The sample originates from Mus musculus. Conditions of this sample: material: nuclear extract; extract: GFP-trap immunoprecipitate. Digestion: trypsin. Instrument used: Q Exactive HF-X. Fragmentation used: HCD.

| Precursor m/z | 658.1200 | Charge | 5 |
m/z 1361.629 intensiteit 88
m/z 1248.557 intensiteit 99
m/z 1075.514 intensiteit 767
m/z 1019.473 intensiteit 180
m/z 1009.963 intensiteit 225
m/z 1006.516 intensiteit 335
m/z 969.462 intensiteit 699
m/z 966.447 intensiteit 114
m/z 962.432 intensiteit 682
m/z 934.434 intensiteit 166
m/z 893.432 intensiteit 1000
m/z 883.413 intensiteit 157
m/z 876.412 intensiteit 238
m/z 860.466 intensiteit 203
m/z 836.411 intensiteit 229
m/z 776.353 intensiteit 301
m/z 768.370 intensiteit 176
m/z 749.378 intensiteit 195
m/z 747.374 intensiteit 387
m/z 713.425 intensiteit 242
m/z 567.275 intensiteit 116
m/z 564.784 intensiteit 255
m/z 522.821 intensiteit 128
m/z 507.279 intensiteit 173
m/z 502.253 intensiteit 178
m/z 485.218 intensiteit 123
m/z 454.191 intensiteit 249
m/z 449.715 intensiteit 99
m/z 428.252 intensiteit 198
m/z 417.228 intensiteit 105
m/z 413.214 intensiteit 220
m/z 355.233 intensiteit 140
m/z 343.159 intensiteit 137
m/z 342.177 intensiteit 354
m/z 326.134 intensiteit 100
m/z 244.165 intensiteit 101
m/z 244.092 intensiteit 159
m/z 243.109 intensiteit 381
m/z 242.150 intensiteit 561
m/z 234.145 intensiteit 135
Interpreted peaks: 234.145 is y2, 507.279 is y5, 749.378 is y7, 768.370 is b15^2+, 836.411 is y8, 883.413 is b17^2+, 893.432 is y9, 966.447 is b19-18^2+, 1006.516 is y10, 1009.963 is b20-18^2+, 1361.629 is b14-18
Peptide: SKDSSNSTLDLSGSRETPSSMLLGSNQSSVSK
Conf.: probable
PTMs: none; Monoisotopic mass: 3285.5631 Da; Cleavages seen: 8 of 31; Source protein: Protein kinase C binding protein 1 (Zmynd8, Q80Y82); Location: 1150-1181; Residues whose order the peaks leave open: S1-R15, E16-T17, P18-L22, N26-Q27, S28-V30, S31-K32